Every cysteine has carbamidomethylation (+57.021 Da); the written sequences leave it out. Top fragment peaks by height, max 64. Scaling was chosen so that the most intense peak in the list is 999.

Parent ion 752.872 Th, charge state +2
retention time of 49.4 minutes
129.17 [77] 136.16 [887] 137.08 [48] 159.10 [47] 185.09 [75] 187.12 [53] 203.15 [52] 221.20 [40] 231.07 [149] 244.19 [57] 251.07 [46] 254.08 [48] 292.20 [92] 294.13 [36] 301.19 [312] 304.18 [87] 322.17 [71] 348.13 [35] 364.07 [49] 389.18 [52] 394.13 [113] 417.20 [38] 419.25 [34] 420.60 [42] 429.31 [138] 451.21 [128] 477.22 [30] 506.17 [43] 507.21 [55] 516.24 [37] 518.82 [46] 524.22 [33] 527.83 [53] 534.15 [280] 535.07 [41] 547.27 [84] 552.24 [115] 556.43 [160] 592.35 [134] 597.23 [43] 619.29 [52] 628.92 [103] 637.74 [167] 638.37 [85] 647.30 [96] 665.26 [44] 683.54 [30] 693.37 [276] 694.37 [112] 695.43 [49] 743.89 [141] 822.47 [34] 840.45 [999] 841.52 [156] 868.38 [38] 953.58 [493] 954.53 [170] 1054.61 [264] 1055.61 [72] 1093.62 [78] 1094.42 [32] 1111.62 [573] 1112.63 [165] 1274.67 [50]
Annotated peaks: 129.17 = y1-H2O+ | 136.16 = imm Y | 203.15 = a2+ | 231.07 = b2+ | 244.19 = y2+ | 301.19 = y3+ | 394.13 = b3+ | 429.31 = y4+ | 451.21 = b4+ | 477.22 = y8++ | 518.82 = y9-H2O++ | 524.22 = a5+ | 527.83 = y9++ | 534.15 = b5-H2O+ | 535.07 = b5-H2O+ isotope | 547.27 = y10-H2O++ | 552.24 = b5+ | 556.43 = y10++ | 592.35 = y5+ | 628.92 = y11-H2O++ | 637.74 = y11++ | 647.30 = b6-H2O+ | 665.26 = b6+ | 693.37 = y6+ | 694.37 = y6+ isotope | 743.89 = p-H2O++ | 822.47 = y7-H2O+ | 840.45 = y7+ | 841.52 = y7+ isotope | 953.58 = y8+ | 954.53 = y8+ isotope | 1054.61 = y9+ | 1055.61 = y9+ isotope | 1093.62 = y10-H2O+ | 1111.62 = y10+ | 1112.63 = y10+ isotope | 1274.67 = y11+
Candidate peptides:
#1 DDYGTIFTYKGPK	0.99
PTMs: none; Molecular formula: C70H101N15O22; Precursor neutral mass: 1503.729 Da; Peptide ends: one end was not made by the enzyme; Order not shown by the fragments: P12-K13

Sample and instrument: Organism: Sus scrofa domesticus. Sample details: strain: Duroc; material: seminal plasma extracellular vesicles; method: nano-LC C18, Orbitrap Fusion Lumos, positive mode, data-dependent acquisition. enzyme=trypsin. Fragmentation type: HCD. The fragment scans are low resolution (about ±0.5 m/z).